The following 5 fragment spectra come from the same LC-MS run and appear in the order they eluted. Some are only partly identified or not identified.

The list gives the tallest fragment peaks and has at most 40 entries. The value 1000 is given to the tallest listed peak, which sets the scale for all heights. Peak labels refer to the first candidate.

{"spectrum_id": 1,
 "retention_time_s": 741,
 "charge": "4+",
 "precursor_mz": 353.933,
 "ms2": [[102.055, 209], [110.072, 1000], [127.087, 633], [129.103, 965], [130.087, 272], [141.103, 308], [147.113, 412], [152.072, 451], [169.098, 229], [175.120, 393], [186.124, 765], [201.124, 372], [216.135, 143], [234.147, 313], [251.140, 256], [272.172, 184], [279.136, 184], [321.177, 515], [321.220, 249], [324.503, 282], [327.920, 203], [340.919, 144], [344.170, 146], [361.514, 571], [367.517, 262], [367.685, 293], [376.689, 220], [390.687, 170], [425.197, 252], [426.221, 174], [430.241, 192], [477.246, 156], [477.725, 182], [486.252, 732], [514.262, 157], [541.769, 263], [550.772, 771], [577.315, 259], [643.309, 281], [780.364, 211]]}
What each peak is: 147.113 = y1 | 234.147 = y2 | 321.177 = y3 | 486.252 = y8(2+) | 324.503 = y8(3+) | 550.772 = y9(2+) | 367.517 = y9(3+) | 129.103 = y1-H2O | 130.087 = y1-NH3 | 216.135 = y2-H2O | 477.246 = y8-H2O(2+) | 541.769 = y9-H2O(2+) | 186.124 = a2 | 514.262 = int EVRE | 102.055 = imm. E | 110.072 = imm. H
Call: NVVEVREEHSSK
Confidence: 90%
Monoisotopic mass: 1411.7056 Da
Intensity explained: 52%
Bonds covered: 5 of 11
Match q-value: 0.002
Protein match: Semenogelin-1 (SEMG1, P04279)
Protein positions: 222-233
Measured neutral mass: 1411.703 Da

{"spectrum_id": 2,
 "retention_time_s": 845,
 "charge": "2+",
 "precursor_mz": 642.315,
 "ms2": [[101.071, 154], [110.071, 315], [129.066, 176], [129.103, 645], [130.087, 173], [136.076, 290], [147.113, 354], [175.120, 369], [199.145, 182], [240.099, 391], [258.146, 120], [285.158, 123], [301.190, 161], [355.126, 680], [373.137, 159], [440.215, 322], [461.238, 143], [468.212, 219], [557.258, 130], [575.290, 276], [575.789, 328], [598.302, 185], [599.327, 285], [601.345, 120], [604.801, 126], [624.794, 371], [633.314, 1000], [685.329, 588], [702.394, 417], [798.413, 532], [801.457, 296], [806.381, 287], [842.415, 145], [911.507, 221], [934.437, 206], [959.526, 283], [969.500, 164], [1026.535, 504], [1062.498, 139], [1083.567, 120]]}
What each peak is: 147.113 = y1 | 461.238 = y3 | 598.302 = y4 | 685.329 = y5 | 798.413 = y6 | 911.507 = y7 | 1026.535 = y8 | 373.137 = b3 | 129.103 = y1-H2O | 130.087 = y1-NH3 | 258.146 = y2-NH3 | 240.099 = b2-H2O | 355.126 = b3-H2O | 468.212 = b4-H2O | 806.381 = b7-NH3 | 633.314 = p-H2O(2+) | 101.071 = imm. Q | 110.071 = imm. H
Call: EQDLLSHE(+57.02)QK
Confidence: 70%
Measured neutral mass: 1282.615 Da

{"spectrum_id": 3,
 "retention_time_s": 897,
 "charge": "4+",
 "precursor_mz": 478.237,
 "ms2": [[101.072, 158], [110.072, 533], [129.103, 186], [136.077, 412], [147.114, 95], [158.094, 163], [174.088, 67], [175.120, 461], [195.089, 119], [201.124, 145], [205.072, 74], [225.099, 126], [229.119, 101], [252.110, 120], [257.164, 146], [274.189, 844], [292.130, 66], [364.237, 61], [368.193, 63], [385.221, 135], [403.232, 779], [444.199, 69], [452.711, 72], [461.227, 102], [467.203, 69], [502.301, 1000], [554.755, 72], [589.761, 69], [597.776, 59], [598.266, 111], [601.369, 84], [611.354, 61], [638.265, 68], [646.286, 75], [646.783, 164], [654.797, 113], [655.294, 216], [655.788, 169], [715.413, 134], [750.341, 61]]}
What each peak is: 175.120 = y1 | 274.189 = y2 | 403.232 = y3 | 502.301 = y4 | 601.369 = y5 | 715.413 = y6 | 467.203 = b4 | 452.711 = b8(2+) | 598.266 = b10(2+) | 655.294 = b11(2+) | 158.094 = y1-NH3 | 257.164 = y2-NH3 | 385.221 = y3-H2O | 225.099 = b4-H2O(2+) | 646.286 = b11-H2O(2+) | 646.783 = b11-NH3(2+) | 174.088 = a2 | 195.089 = int GH | 201.124 = int VE-CO | 229.119 = int VE | 292.130 = int YQ | 101.072 = imm. Q | 110.072 = imm. H | 136.077 = imm. Y
Call: NSHQN(+0.98)KGHYQNVVEVR
Confidence: 45%
Alternative assignments: N(+0.98)SHQNKGHYQNVVEVR (25%); NSHQNKGHYQ(+0.98)NVVEVR (15%); NSHQ(+0.98)NKGHYQNVVEVR (10%)
Same sequence; the site is what is uncertain.
Protein match: Semenogelin-1 (SEMG1, P04279)
Protein positions: 212-227
Measured neutral mass: 1908.919 Da

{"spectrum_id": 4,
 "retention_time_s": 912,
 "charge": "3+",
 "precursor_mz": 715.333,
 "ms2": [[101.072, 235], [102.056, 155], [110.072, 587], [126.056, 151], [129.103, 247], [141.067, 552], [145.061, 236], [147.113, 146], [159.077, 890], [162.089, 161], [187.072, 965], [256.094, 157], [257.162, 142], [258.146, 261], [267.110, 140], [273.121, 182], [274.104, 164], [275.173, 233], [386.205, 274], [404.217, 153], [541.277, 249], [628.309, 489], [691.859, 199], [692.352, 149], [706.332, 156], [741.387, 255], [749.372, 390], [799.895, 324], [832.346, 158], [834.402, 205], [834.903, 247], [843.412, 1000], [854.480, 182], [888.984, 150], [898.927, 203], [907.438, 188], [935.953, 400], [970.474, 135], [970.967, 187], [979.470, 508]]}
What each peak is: 147.113 = y1 | 275.173 = y2 | 404.217 = y3 | 541.277 = y4 | 628.309 = y5 | 741.387 = y6 | 854.480 = y7 | 691.859 = y11(2+) | 749.372 = y12(2+) | 799.895 = y13(2+) | 843.412 = y14(2+) | 907.438 = y15(2+) | 935.953 = y16(2+) | 979.470 = y17(2+) | 187.072 = b2 | 274.104 = b3 | 129.103 = y1-H2O | 257.162 = y2-H2O | 258.146 = y2-NH3 | 386.205 = y3-H2O | 834.402 = y14-H2O(2+) | 834.903 = y14-NH3(2+) | 898.927 = y15-NH3(2+) | 256.094 = b3-H2O | 159.077 = a2 | 145.061 = int SG | 267.110 = int HE | 273.121 = int SGQ | 101.072 = imm. Q | 102.056 = imm. E | 110.072 = imm. H
Call: GESGQSTN(+0.98)REQDLLSHEQK
Confidence: 75%
Alternative assignments: GESGQSTNREQ(+0.98)DLLSHEQK (20%)
Same sequence; the site is what is uncertain.
Protein match: Semenogelin-1 (SEMG1, P04279)
Protein positions: 405-423
Measured neutral mass: 2142.977 Da

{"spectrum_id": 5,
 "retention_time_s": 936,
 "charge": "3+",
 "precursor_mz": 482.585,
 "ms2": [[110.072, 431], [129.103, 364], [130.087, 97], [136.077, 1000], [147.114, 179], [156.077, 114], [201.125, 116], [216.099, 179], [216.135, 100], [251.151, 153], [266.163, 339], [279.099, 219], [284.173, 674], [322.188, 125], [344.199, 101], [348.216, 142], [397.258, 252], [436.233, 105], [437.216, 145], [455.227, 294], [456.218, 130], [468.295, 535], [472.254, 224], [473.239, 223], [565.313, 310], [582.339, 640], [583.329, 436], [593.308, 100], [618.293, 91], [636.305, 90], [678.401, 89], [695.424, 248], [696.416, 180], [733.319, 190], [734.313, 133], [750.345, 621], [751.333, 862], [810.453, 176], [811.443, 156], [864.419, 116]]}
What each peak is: 147.114 = y1 | 284.173 = y2 | 397.258 = y3 | 468.295 = y4 | 582.339 = y5 | 695.424 = y6 | 348.216 = y6(2+) | 810.453 = y7 | 216.135 = b2 | 344.199 = b3 | 473.239 = b4 | 636.305 = b5 | 751.333 = b6 | 864.419 = b7 | 129.103 = y1-H2O | 130.087 = y1-NH3 | 266.163 = y2-H2O | 565.313 = y5-NH3 | 678.401 = y6-NH3 | 455.227 = b4-H2O | 618.293 = b5-H2O | 733.319 = b6-H2O | 216.099 = int SQ | 251.151 = int LH | 279.099 = int YD | 322.188 = int ALH | 436.233 = int NALH | 110.072 = imm. H | 136.077 = imm. Y
Call: KSQQ(+0.98)YDLNALHK
Confidence: 80%
Alternative assignments: KSQ(+0.98)QYDLNALHK (15%)
Same sequence; the site is what is uncertain.
Measured neutral mass: 1444.733 Da

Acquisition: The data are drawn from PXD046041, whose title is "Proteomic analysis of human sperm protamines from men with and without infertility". Sample: Homo sapiens. Hypotonic sperm lysis, reduction/alkylation, HCl acid extraction and TCA precipitation of protamines; SDS-PAGE protamine 1/2 bands digested with trypsin, chymotrypsin or elastase; nanoLC C18 30 min gradient, Orbitrap Fusion Lumos data-dependent MS/MS. Recorded for this sample: material: sperm; extract: acid-extracted protamines, gel bands of protamine 1 and 2. Proteins were digested with trypsin. Mass spectrometer used: Orbitrap Fusion Lumos.